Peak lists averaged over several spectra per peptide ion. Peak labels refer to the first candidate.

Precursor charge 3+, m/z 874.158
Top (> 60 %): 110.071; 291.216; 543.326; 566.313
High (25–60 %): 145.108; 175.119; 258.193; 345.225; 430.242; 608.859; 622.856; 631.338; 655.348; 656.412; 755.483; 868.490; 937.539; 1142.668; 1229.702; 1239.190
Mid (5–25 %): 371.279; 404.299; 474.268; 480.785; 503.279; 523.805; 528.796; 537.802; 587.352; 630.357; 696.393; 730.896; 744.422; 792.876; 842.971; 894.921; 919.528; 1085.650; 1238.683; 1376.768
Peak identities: 110.071 [Imm-H], 145.108 [cleaved tag], 291.216 [y1+], 345.225 [y4++], 528.796 [b8-H2O++], 537.802 [b8++], 543.326 [y8++], 566.313 [b9++], 622.856 [b10++], 696.393 [b11++], 730.896 [b12-H2O++], 868.490 [p-NH3+++], 919.528 [b7-H2O+], 937.539 [b7+], 1085.650 [y8+], 1142.668 [y9+], 1229.702 [y10+], 1376.768 [y11+]
Suggested sequence: (+144.10)-RVFAFATHGLFSGPAIDRIEK(+144.10)
Chance of being right: 0.90
PTMs: an iTRAQ 4-plex tag on the N-terminus and an iTRAQ 4-plex tag on K21
Elemental formula: C116[13C]6H190N32[15N]2O30
Calculated monoisotopic mass: 2619.4529 Da

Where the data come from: The sample under study is from Plasmodium falciparum. Fragmented using HCD.